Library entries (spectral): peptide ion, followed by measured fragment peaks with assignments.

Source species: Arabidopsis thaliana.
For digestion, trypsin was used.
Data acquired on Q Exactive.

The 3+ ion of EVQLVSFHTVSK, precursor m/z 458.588
120.082 28 imm(F)
129.067 12
129.103 29 y1-H2O+
130.087 14 y1-NH3+
136.076 8
138.092 8
144.066 7
147.114 23 y1+
155.119 6
156.103 7
159.114 7 internal-VS-CO
173.129 6
175.120 8
183.114 100
185.166 31 internal-LV-CO
187.109 7 internal-VS
189.088 8
196.146 11
197.130 23
199.182 10
201.125 66 a2+
207.114 20 internal-SF-CO
211.109 25 b2-H2O+
213.161 10 internal-LV
214.157 16 internal-QL-CO
216.136 7 y2-H2O+
224.140 10
228.135 10 internal-VQ
234.146 29 y2+
235.109 6 internal-SF
239.116 9 internal-HT
242.152 9 internal-QL
244.167 32
286.165 15 y5++
312.154 8
333.214 8 y3+
339.168 55 b3-H2O+
341.220 6 internal-VQL
359.699 10 y6++
372.168 8 internal-SFH
394.211 5 y7-H2O++
403.216 35 y7++
434.263 27 y4+
452.751 12 y8++
455.204 11
471.296 7
472.297 8
473.219 14 internal-SFHT
553.311 14 y5-H2O+
554.273 18
564.315 6 y10-H2O++
564.814 14 y10-NH3++
571.323 31 y5+
572.297 13
584.377 6
585.383 11
641.310 6
650.365 6
653.340 6
718.393 15 y6+
787.416 10 y7-H2O+
805.426 53 y7+
904.500 13 y8+
905.490 7
ID confidence: 99%

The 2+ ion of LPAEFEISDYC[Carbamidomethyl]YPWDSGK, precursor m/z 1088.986
120.082 22 imm(F)
129.103 24 y1-H2O+
130.087 9 y1-NH3+
136.077 18 imm(Y)
138.056 6
141.103 7 internal-PA-CO
147.114 16 y1+
159.093 7 imm(W)
169.098 18 internal-PA
169.135 6
171.113 6
173.130 10 internal-IS-CO
175.120 15
183.151 17 a2+
185.166 9
197.130 6
201.125 16 internal-IS
204.136 12 y2+
211.146 19 b2+
213.161 5
215.140 7 internal-EI-CO
228.136 6
243.134 7 internal-EI
270.147 6
277.120 8 internal-EF
282.183 10 b3+
291.168 22 y3+
298.142 34 internal-PAE
383.232 17 a4+
389.184 6
390.204 5 internal-FEI
399.167 12 internal-PWD
406.200 16 y4+
411.227 20 b4+
417.216 6
442.307 10
445.212 17 internal-PAEF
486.201 7 internal-PWDS
530.301 10 a5+
556.246 6
558.300 8 b5+
574.255 26 internal-PAEFE
592.273 6 y5+
659.349 9 a6+
671.318 10 y6-H2O+
687.341 31 b6+
689.331 100 y6+
772.422 5
800.432 8 b7+
831.474 20
842.493 9
843.494 10
852.397 18 y7+
1012.432 12 y8+
1038.602 7
1039.625 13
1074.518 7
1175.480 13 y9+
1290.519 9 y10+
1377.553 32 y11+
1490.643 14 y12+
1619.692 9 y13+
1661.942 10
1766.743 8 y14+
ID confidence: 99%

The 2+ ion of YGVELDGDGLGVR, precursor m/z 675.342
120.082 40
127.051 23
129.103 24
133.044 18
136.077 40 imm(Y)
147.114 22
157.098 15
157.134 5
175.120 18 y1+
183.150 19
185.130 6
190.066 8
201.124 8
211.145 5
215.140 5
218.061 91
221.093 62 b2+
229.120 18
229.155 6
243.136 5
260.200 5
262.119 17
272.173 5
275.140 6
303.149 30
320.161 19 b3+
331.145 100
331.211 9 y3+
334.738 4
357.252 70
371.243 6
374.185 4
402.182 23
421.207 5
449.203 8 b4+
501.319 55 y5+
502.313 9
520.315 7
589.336 5
640.345 45
673.367 77 y7+
704.402 71
787.416 14
788.395 88 y8+
815.429 15
833.444 23
901.481 80 y9+
946.531 27
947.522 14
988.486 34
1012.500 16 y10-H2O+
1017.572 54
1030.522 69 y10+
1129.583 7 y11+
1130.613 5
1186.602 17 y12+
1187.640 9
ID confidence: 99%

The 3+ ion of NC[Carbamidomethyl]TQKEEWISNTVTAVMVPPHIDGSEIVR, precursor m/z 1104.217
120.082 3
129.103 7
159.093 3 imm(W)
175.120 6 y1+
186.089 3
272.172 3
275.083 7 b2+
300.132 5
482.232 7
513.278 8 y9++
528.246 5
561.801 3 y10++
610.330 52 y11++
627.314 6
660.371 20 y6+
672.309 3
694.471 3
737.332 12 b12-H2O++
746.338 8 b12++
786.876 6 b13-H2O++
828.386 3
829.375 4
837.394 6 b14-H2O++
839.473 3
846.383 14 b14++
858.385 3
872.915 3 b15-H2O++
873.409 9 b15-NH3++
874.394 17
876.413 6
881.915 3 b15++
890.380 6 b7+
931.954 3
988.486 6
1025.532 6 y9+
1072.477 35
1076.461 7 b8+
1088.482 9
1122.599 11 y10+
1187.531 3
1189.531 13 b9+
1191.537 6
1201.645 3 y11-H2O+
1202.635 7 y11-NH3+
1219.650 100 y11+
1229.625 3
1235.541 25
1236.529 11
1251.538 8
1318.725 9 y12+
1334.623 7
1357.679 3
1417.649 3
1449.759 12 y13+
1481.659 3
1518.702 9
1548.820 5 y14+
1549.793 4
1582.683 13
1583.710 3
1620.868 3
1720.943 6 y16+
1721.914 3
1732.812 3
ID confidence: 99%

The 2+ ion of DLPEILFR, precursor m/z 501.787
120.082 13 imm(F)
129.103 2
130.087 1
136.076 2
138.092 2
141.103 8
156.103 4
158.093 2 y1-NH3+
167.056 4
175.120 23 y1+
183.114 9
184.097 1
197.130 2
199.109 39 internal-PE-CO
199.182 1
201.124 100 a2+
227.104 50 internal-PE
229.120 9 b2+
233.165 2 internal-LF-CO
239.096 2
261.160 2 internal-LF
299.063 12
305.162 9 y2-NH3+
322.189 14 y2+
340.187 15 internal-LPE
359.030 1
378.726 5 y6-H2O++
387.731 59 y6++
415.039 1
418.246 4 y3-NH3+
435.273 31 y3+
453.272 5 internal-LPEI
548.358 93 y4+
659.389 7 y5-H2O+
660.384 2
677.401 79 y5+
757.427 4 y6-NH3+
774.455 98 y6+
ID confidence: 99%

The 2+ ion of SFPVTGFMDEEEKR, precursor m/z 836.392
120.082 38 imm(F)
129.103 22
130.087 8
136.077 16
147.114 13
157.134 5
158.093 7 y1-NH3+
169.135 51 internal-PV-CO
173.129 3 internal-VT-CO
175.120 50 y1+
185.130 4
186.089 7
197.130 31 internal-PV
200.140 4
201.125 11 internal-VT
207.114 34 a2+
215.141 4
217.135 10 internal-FP-CO
228.136 4
235.107 16 b2+
245.129 4 internal-FP
254.153 3
262.153 4
263.105 11
280.167 8 internal-PVT-H2O
283.142 21
298.177 19 internal-PVT
303.217 11 y2+
330.177 7
332.163 13 b3+
355.201 4 internal-PVTG
375.237 11
376.188 17
430.210 7
443.265 3
561.306 4 y4+
590.325 4
619.307 12
621.278 29 y10++
621.790 15
690.345 14 y5+
710.337 12 y12-H2O++
719.342 55 y12++
720.455 41
734.338 4
753.811 4
762.329 12
791.446 4
805.375 15 y6+
818.448 4
827.388 4 precursor-H2O++
922.406 4
936.413 27 y7+
979.425 27
985.499 9
1083.481 18 y8+
1094.449 21
1140.507 46 y9+
1190.549 4
1224.550 5
1241.548 100 y10+
1340.620 20 y11+
1426.607 15
1437.674 22 y12+
ID confidence: 99%